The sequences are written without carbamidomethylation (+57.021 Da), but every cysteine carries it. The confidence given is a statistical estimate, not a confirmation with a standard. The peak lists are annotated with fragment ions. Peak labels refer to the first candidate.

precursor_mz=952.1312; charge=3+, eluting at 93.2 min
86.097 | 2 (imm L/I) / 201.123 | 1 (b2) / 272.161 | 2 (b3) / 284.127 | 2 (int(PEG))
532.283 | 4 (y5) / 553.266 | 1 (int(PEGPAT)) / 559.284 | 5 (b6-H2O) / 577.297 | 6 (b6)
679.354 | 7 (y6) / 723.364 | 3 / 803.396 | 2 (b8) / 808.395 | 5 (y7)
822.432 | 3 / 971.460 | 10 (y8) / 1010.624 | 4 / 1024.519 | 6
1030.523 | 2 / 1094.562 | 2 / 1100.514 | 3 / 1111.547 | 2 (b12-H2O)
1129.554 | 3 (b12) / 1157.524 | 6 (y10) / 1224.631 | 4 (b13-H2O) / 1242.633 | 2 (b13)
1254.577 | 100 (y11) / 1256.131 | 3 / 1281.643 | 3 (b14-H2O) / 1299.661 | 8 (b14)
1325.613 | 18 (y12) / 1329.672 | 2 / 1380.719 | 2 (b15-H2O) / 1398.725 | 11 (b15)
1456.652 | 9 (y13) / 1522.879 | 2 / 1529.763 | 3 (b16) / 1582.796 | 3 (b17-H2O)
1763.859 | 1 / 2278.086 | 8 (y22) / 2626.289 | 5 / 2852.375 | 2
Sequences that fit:
  SIAFGTPEGPATIGVMAPGEYEFGTAQR [high]
Calculated monoisotopic mass: 2853.3643 Da; Mass error: +2.6 ppm; Matched intensity: 86%; Cleavages seen: 15 of 27; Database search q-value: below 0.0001; Measured neutral mass: 2853.372 Da; Order not fixed by the main ion series: S1-I2, F4-T6, P7-E8, G9-T12, G19-E20, G24-R28

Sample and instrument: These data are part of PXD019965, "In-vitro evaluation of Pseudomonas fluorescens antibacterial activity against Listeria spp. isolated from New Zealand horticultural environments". Sampled organism(s): Pseudomonas fluorescens. Experimental condition: material: cells; medium: BHI broth; time: 24 h growth; extract: whole-cell lysate, tryptic digest. The protease used was trypsin. MS/MS acquired on TripleTOF 6600.